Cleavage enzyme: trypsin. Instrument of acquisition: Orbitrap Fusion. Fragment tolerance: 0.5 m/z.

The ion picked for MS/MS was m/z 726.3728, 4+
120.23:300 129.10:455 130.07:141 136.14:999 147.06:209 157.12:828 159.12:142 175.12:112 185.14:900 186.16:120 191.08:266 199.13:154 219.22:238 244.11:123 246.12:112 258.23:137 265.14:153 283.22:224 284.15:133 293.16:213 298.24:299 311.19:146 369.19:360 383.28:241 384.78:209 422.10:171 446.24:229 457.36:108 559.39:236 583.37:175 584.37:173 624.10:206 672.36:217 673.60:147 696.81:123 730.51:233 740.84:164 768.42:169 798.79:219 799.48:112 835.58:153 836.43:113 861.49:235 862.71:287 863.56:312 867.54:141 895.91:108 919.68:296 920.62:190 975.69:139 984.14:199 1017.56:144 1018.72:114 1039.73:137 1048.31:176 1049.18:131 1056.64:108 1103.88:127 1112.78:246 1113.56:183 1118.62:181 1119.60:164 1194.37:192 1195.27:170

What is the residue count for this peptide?
Residues: 25.

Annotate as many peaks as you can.
120.23 = imm. F | 129.10 = y1-H2O | 136.14 = imm. Y | 147.06 = y1 | 157.12 = a2 | 185.14 = b2 | 246.12 = y2 | 298.24 = b3 | 369.19 = b4 | 383.28 = y3 | 583.37 = y5 | 624.10 = y11²⁺ | 730.51 = y6 | 740.84 = y13²⁺ | 861.49 = y7 | 919.68 = y16²⁺ | 1017.56 = y9 | 1018.72 = y9 iso1 | 1048.31 = y18²⁺ | 1112.78 = y19²⁺ | 1118.62 = y10 | 1194.37 = y20²⁺

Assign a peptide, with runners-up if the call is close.
- ALIAFYEEQIEDAYKTGVMFSLHVK (confidence 99%)

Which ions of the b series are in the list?
b2, b3 and b4.

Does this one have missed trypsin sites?
1 left uncut: after K15.

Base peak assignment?
You are looking at imm. Y at m/z 136.14, which corresponds to the immonium ion of tyrosine.

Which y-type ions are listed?
y1, y2, y3, y5, y6, y7, y9, y10, y11, y13, y16, y18, y19 and y20.